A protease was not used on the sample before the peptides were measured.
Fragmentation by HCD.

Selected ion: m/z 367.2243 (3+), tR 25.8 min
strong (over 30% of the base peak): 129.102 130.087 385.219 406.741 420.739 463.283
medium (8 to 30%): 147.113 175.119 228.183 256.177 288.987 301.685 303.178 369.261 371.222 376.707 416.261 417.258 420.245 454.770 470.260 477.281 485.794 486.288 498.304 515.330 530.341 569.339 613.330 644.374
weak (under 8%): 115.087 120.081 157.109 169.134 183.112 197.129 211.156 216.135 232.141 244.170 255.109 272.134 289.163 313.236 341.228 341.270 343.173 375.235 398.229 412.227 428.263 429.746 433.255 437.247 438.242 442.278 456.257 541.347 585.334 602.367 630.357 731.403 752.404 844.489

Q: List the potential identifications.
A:
#1 RVLEDRALK, probability 0.99

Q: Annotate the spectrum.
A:
b2-17^2: 120.08
y1-18: 129.10
y1-17: 130.09
y1: 147.11
a2: 228.18
y4^2: 244.17
b2: 256.18
int. DR: 272.13
y5^2: 301.69
a3: 341.27
int. DRA: 343.17
b3: 369.26
b6-17^2: 376.71
b6^2: 385.22
b7-17^2: 412.23
b7^2: 420.74
int. DRAL: 456.26
b8^2: 477.28
b4: 498.30
y5-17: 585.33
y5: 602.37
b5: 613.33
y6: 731.40
b6-17: 752.40
y7: 844.49
Apparently also in the isolation window: RLAEVIKNR, charge 3, m/z 366.90; its peaks: y1 175.12, y2 289.16, b3 341.23, y3 417.26, y4 530.34, b5 569.34